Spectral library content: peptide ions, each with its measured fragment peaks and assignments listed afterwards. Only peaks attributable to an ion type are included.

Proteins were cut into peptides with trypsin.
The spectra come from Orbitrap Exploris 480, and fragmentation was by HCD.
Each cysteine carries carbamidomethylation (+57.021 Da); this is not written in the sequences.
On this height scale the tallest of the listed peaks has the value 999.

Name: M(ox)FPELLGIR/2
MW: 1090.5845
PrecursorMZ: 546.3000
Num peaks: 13
120.081 159 immonium F
175.119 249 y1
267.116 692 a2
295.112 66 b2
340.187 68 PEL internal
345.224 70 y3
399.248 163 y7++
458.309 52 y4
514.299 59 p-CH4SO++
571.393 157 y5
700.436 136 y6
797.487 999 y7
944.554 52 y8
Conf.: confident, 99%

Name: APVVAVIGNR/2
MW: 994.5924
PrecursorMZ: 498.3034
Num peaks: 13
141.102 436 a2
158.092 88 y1-NH3
169.097 655 b2
175.119 333 y1
268.165 342 b3
339.242 128 a4
346.184 134 y3
367.235 284 b4
459.267 230 y4
558.335 329 y5
629.373 919 y6
728.442 999 y7
827.510 513 y8
Conf.: confident, 99%

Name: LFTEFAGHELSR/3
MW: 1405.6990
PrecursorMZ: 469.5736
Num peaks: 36
120.081 999 immonium F
175.119 72 y1
191.118 31 FA-CO internal
195.088 27 GH internal
219.113 29 FA internal
221.128 57 FT-CO internal
233.165 392 a2
245.126 16 y2-NH3
249.123 87 FT internal
261.159 76 b2
262.151 48 y2
321.172 109 y5++
324.131 25 GHE internal
349.683 113 y6++
360.156 67 FTE-H2O internal
375.234 108 y3
378.166 78 FTE internal
385.201 150 y7++
395.169 17 AGHE internal
458.735 213 y8++
486.265 15 y4-H2O
504.277 172 y4
514.251 125 y9-H2O++
523.257 70 y9++
564.775 20 y10-H2O++
573.780 147 y10++
624.312 13 y5-NH3
638.317 34 b5
641.336 123 y5
647.318 29 y11++
698.357 355 y6
769.394 354 y7
898.445 13 y8-H2O
916.462 328 y8
1027.488 18 y9-H2O
1045.506 88 y9
Conf.: confident, 99%

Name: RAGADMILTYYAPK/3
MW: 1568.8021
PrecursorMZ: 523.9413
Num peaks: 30
129.102 184 y1-H2O
130.086 102 y1-NH3
136.076 311 immonium Y
147.113 209 y1
187.144 49 LT-CO internal
197.128 41 LT-H2O internal
199.181 86 IL-CO internal
215.139 52 LT internal
226.154 91 y2-H2O
227.177 35 IL internal
237.124 105 TY-CO internal
244.165 604 y2
265.119 73 TY internal
315.203 196 y3
356.204 47 b4
428.182 81 TYY internal
454.204 54 b5-NH3
471.231 999 b5
478.265 101 y4
499.217 47 TYYA internal
574.274 63 a6
602.271 874 b6
641.328 144 y5
687.360 302 a7
715.355 478 b7
742.378 299 y6
800.442 41 a8
828.441 64 b8
855.460 193 y7
911.483 54 b9-H2O
Conf.: confident, 99%

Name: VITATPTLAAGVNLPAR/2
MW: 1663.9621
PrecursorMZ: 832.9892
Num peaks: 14
175.119 118 y1
185.165 223 a2
213.160 171 b2
256.130 105 TAT-H2O internal
274.140 97 TAT internal
296.196 77 b3-H2O
314.207 81 b3
343.208 71 y3
367.235 98 b4-H2O
726.427 136 y7
1082.629 81 y11
1179.683 999 y12
1280.730 131 y13
1452.815 98 y15
Conf.: confident, 99%